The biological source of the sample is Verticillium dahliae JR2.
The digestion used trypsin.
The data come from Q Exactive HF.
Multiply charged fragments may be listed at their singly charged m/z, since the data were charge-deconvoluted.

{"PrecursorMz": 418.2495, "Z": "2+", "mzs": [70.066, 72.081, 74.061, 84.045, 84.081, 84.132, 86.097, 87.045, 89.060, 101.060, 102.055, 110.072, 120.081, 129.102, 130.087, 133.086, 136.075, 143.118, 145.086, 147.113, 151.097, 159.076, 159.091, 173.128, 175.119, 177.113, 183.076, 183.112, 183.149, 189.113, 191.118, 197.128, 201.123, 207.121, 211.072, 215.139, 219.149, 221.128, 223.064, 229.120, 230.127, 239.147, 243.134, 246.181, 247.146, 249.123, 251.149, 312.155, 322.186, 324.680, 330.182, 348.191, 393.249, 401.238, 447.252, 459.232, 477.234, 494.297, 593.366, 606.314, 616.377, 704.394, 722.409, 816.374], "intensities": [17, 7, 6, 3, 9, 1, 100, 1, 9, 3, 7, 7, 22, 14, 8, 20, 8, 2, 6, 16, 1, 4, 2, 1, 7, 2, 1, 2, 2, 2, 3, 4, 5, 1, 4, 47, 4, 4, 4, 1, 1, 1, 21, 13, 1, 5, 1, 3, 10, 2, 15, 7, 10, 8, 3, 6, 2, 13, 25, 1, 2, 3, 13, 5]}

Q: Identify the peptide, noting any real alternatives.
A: LEVTFVK, probability 0.99

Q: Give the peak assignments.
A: 147.113 (y1) | 246.181 (y2) | 393.249 (y3) | 494.297 (y4) | 593.366 (y5) | 722.409 (y6) | 243.134 (b2) | 129.102 (y1-H2O) | 130.087 (y1-NH3) | 704.394 (y6-H2O) | 215.139 (a2) | 173.128 (internal VT-CO) | 183.112 (internal VT-H2O) | 201.123 (internal VT) | 219.149 (internal FV-CO) | 221.128 (internal TF-CO) | 229.120 (internal EV) | 247.146 (internal FV) | 249.123 (internal TF) | 330.182 (internal VTF-H2O) | 348.191 (internal VTF) | 477.234 (internal EVTF) | 72.081 (immonium V) | 74.061 (immonium T) | 84.045 (immonium E-H2O) | 84.081 (immonium K-NH3) | 86.097 (immonium L/I) | 102.055 (immonium E) | 120.081 (immonium F)